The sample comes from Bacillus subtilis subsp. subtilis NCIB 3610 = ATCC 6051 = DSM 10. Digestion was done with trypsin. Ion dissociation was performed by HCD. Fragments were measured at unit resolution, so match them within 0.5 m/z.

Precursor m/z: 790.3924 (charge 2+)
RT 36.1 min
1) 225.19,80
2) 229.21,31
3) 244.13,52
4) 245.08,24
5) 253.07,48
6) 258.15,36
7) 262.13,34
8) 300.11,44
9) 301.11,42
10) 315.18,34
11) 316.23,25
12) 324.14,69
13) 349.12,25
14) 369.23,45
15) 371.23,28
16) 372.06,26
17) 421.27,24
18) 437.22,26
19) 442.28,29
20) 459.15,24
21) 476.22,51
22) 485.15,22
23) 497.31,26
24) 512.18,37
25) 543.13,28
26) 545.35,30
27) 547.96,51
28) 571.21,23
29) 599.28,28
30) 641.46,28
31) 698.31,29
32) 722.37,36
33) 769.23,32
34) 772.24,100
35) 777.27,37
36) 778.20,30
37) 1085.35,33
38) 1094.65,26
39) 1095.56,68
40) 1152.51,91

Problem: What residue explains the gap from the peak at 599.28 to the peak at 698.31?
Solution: The two peaks differ by 99.03; this matches valine (V), residue mass 99.07.

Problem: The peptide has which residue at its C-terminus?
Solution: Lysine [K].

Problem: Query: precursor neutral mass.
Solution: 1578.770 Da. Working: subtract the proton mass 1.00728 from the m/z, then multiply by 2.

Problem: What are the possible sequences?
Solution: HSFGGIVIQEYSDK [very strong, 99%]

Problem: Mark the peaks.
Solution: 225.19 is b(2), 262.13 is y(2), 349.12 is y(3), 512.18 is y(4), 547.96 is y(9)^2, 571.21 is a(6), 599.28 is b(6), 698.31 is b(7), 769.23 is y(6), 1094.65 is y(9)